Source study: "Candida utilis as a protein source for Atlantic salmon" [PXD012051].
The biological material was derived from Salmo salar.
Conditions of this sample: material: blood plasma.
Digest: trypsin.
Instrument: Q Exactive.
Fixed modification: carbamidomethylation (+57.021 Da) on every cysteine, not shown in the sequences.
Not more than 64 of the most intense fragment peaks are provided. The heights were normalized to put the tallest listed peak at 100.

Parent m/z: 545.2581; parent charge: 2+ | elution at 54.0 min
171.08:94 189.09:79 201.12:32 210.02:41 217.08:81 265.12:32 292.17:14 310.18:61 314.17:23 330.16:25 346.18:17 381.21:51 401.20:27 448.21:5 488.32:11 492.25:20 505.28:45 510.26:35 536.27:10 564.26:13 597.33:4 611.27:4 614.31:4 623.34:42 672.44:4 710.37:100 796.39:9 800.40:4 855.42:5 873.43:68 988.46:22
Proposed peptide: TDYSLEAYK - 0.99
Elemental formula: C49H72N10O18 | Monoisotopic mass: 1088.5026 Da | Error: -0.9 ppm | Share of listed intensity explained: 70% | Cleavages seen: 7 of 8 | Protein: Complement component C8 beta chain (c8b, A0A1S3R506) | Taxon: Salmo salar
Fragment assignments: 710.37: y6 | 217.08: b2 | 189.09: a2 | 873.43: y7 | 310.18: y2 | 381.21: y3 | 623.34: y5 | 510.26: y4 | 201.12: int(SL) | 401.20: int(SLEA) | 330.16: int(SLE) | 314.17: int(LEA) | 988.46: y8 | 492.25: y4-H2O | 292.17: y2-H2O | 855.42: y7-H2O